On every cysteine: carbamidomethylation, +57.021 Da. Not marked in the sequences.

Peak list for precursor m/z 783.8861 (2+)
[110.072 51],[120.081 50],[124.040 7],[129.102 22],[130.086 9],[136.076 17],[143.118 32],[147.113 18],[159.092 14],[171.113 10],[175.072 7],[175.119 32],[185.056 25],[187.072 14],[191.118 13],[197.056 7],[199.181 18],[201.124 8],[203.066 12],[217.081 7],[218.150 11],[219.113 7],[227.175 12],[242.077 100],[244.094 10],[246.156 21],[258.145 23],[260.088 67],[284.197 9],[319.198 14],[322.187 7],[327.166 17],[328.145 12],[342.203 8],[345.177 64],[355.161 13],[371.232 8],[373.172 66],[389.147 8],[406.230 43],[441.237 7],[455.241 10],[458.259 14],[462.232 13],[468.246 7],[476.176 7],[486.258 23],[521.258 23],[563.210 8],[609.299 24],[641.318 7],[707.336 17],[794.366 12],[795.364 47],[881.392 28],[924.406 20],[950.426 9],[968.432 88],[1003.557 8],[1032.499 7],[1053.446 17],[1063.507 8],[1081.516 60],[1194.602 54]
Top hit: DSGILLSSSWDSTAK - 0.99
PTMs: none; Chemical formula: C67H107N17O26; Precursor mass error: +0.2 ppm; Backbone bonds with an ion: 13 of 14; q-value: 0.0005; Precursor neutral mass: 1565.758 Da
Matched peaks: {"242.077": "b3-H2O", "968.432": "y9", "260.088": "b3", "373.172": "b4", "345.177": "a4", "1081.516": "y10", "1194.602": "y11", "406.230": "y4", "143.118": "internal GI-CO", "881.392": "y8", "185.056": "b2-H2O", "521.258": "y5", "258.145": "internal SGI", "486.258": "b5", "129.102": "y1-H2O", "147.113": "y1", "199.181": "internal IL-CO", "707.336": "y6", "319.198": "y3", "159.092": "imm. W", "458.259": "a5", "355.161": "b4-H2O", "227.175": "internal IL", "203.066": "b2", "794.366": "y7", "218.150": "y2", "171.113": "internal GI", "130.086": "y1-NH3", "284.197": "internal GIL", "950.426": "y9-H2O", "1063.507": "y10-H2O", "371.232": "internal SGIL", "389.147": "internal SWD", "201.124": "y2-NH3", "468.246": "b5-H2O", "175.072": "a2", "476.176": "internal SSWD"}

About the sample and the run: The study covers Spodoptera frugiperda and Trichoplusia ni. Sample conditions: strain: Sf21; material: cells; extract: tryptic peptides, high pH reversed-phase prefractionated; method: MaxQuant Andromeda peak list, HCD FTMS. Protein digestion was performed with trypsin. Where isotope peaks gave a fragment's charge, it was converted to its singly charged m/z.